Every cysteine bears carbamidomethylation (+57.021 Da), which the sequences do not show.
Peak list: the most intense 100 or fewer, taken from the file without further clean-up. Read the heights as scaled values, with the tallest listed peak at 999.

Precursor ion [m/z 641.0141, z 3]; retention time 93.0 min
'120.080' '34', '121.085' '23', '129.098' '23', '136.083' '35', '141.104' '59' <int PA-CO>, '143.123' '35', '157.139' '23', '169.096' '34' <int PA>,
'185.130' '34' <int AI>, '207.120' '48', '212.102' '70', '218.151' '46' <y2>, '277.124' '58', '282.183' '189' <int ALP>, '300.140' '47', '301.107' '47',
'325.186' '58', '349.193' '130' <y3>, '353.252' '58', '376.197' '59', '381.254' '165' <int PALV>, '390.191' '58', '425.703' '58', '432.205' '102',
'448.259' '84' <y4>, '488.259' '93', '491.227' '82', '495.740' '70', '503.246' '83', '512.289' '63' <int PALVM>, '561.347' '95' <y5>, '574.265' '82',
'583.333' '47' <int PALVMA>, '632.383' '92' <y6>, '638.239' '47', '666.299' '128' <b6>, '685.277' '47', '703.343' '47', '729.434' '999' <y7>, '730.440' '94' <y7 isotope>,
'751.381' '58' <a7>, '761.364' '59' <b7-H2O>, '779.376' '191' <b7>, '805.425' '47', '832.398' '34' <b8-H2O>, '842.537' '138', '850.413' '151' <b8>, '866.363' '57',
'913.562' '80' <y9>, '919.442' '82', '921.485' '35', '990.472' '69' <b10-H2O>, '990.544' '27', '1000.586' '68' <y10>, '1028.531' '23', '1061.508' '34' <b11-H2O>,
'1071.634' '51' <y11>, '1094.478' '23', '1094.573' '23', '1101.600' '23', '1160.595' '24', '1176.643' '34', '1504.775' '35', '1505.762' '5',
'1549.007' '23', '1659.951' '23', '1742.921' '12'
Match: YAICSALAASALPALVMAK [99%]
Modified residues: only the fixed ones
Matched intensity: 60%
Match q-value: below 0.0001
Observed mass: 1920.020 Da
Order taken from the database: Y1-A6, A11-L12, A18-K19

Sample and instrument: Sampled organism(s): Cyprinus carpio. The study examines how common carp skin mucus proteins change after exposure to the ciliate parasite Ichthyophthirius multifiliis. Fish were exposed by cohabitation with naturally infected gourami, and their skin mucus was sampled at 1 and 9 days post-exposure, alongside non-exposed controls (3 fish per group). Recorded for this sample: material: skin mucus; treatment: Ichthyophthirius multifiliis exposure by cohabitation; time: 9 days post-exposure; group: exposed 9 days. Enzymatic digestion was performed using trypsin. The instrument in this experiment was TripleTOF 5600.